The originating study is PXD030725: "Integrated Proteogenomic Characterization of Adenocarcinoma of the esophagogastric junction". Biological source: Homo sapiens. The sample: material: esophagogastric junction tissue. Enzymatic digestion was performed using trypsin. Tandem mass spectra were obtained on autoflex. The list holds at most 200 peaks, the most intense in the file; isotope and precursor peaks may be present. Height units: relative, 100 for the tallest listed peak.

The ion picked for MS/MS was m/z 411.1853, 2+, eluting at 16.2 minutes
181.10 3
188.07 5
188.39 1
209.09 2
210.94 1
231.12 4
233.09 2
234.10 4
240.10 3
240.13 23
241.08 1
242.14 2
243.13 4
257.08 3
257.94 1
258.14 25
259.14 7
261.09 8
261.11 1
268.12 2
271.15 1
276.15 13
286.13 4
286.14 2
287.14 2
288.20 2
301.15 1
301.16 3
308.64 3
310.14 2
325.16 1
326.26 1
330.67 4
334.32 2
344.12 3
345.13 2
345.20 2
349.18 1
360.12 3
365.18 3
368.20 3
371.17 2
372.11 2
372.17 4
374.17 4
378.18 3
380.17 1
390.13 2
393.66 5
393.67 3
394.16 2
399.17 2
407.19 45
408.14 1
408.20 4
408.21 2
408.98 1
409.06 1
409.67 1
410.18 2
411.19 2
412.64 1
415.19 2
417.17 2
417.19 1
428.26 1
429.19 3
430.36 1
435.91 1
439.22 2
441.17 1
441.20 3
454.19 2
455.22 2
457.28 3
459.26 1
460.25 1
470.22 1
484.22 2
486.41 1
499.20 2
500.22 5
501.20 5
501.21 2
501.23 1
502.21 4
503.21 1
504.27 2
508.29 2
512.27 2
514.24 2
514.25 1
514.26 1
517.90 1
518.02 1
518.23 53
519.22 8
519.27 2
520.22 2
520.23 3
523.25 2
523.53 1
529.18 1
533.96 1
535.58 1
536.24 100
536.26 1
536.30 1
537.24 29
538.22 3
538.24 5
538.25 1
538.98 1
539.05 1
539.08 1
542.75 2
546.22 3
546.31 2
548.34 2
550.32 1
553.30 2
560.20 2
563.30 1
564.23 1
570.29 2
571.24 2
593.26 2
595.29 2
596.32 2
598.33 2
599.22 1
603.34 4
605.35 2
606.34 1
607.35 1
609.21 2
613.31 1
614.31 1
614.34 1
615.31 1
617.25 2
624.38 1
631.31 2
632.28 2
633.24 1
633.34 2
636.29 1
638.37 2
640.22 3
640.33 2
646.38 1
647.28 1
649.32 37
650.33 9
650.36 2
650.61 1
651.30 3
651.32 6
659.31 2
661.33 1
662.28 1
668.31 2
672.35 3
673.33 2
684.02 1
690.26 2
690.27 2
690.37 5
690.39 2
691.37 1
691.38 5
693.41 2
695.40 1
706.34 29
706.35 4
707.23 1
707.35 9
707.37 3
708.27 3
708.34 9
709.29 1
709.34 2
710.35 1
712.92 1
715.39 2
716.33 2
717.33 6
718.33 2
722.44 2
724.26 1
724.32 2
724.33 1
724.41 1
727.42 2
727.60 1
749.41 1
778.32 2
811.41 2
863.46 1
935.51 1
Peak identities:
276.15 → y2
407.19 → y3
536.24 → y4
649.32 → y5
325.16 → y5++
706.34 → y6
286.14 → b3
415.19 → b4
546.22 → b5
518.23 → y4-H2O
631.31 → y5-H2O
268.12 → b3-H2O
258.14 → a3
411.19 → p++
233.09 → int EM-CO
243.13 → int LE
261.09 → int EM
374.17 → int LEM
390.13 → int EME
503.21 → int LEME
537.24 → y4 iso1
538.24 → y4 iso2
707.35 → y6 iso1
Best candidate: DGLEMEK [98%]
Mods: none | Molecular formula: C33H56N8O14S | Precursor error: -9.3 ppm | Share of listed intensity explained: 50% | Backbone bonds with an ion: 5 of 6 | Organism: Homo sapiens